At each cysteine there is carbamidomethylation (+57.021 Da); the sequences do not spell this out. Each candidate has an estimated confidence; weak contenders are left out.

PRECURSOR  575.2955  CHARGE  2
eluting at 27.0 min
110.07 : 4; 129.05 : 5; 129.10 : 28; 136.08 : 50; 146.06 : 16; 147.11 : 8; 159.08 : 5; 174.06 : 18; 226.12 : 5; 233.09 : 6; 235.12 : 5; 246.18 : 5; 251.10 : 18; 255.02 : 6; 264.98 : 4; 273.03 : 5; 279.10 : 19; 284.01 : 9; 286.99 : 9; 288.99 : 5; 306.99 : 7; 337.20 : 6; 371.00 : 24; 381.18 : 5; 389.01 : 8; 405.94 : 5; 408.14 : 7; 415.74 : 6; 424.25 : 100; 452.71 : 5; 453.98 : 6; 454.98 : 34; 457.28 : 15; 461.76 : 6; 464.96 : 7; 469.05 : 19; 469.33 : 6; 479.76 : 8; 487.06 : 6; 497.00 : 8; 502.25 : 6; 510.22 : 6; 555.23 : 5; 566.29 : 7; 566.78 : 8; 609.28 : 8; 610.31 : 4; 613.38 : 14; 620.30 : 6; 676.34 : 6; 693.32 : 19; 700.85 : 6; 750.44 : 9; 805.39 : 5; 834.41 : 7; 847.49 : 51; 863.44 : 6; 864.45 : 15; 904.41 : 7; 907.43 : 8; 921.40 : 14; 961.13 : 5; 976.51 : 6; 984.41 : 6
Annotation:
| m/z | ion |
|---|---|
| 110.07 | H immonium |
| 129.10 | y(1)-H2O |
| 146.06 | a(1) |
| 147.11 | y(1) |
| 174.06 | b(1) |
| 235.12 | internal PH |
| 246.18 | y(2) |
| 415.74 | y(7)-NH3++ |
| 424.25 | y(7)++ |
| 452.71 | b(7)++ |
| 457.28 | y(4) |
| 479.76 | y(8)-H2O++ |
| 502.25 | b(8)++ |
| 566.29 | parent-H2O++ |
| 566.78 | parent-NH3++ |
| 613.38 | y(5) |
| 693.32 | b(5) |
| 750.44 | y(6) |
| 847.49 | y(7) |
| 904.41 | b(7) |
Match: (ac)-MEPHRPNVK (firm, 99%)
PTMs: acetylation on the N-terminus; Calculated monoisotopic mass: 1148.5761 Da; Precursor error: +0.3 ppm; Explained intensity: 45%; Bond coverage: 7 of 8; Protein match: Indoleamine 2,3-dioxygenase 2 (IDO2, Q6ZQW0); Protein positions: 1-9; Organism: Homo sapiens; Stretches of unproven order: P6-N7

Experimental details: Organism of origin: Homo sapiens. The enzyme used for digestion was trypsin. Fragmentation technique: HCD.